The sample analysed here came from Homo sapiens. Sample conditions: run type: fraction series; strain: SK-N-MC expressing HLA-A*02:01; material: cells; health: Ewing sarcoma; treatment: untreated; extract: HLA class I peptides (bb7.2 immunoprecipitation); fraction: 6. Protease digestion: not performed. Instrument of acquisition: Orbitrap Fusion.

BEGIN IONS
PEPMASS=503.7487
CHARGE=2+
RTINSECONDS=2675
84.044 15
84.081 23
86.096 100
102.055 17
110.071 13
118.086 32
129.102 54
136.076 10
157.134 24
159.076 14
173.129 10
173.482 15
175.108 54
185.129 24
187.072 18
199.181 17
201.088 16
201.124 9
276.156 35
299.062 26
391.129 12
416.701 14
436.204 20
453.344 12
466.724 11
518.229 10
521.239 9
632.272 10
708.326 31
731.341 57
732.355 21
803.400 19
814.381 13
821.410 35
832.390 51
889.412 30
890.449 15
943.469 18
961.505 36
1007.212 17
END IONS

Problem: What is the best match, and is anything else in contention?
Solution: LQDM[Oxidation]QVTGV
Probability correct: 0.99

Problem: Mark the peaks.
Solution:
ion	m/z
y1	118.09
y2	175.11
y3	276.16
b5	632.27
b6	731.34
b7	832.39
b8	889.41
b7-H2O	814.38
internal QDM[Oxidation]	391.13
imm. Q-NH3	84.04
imm. L/I	86.10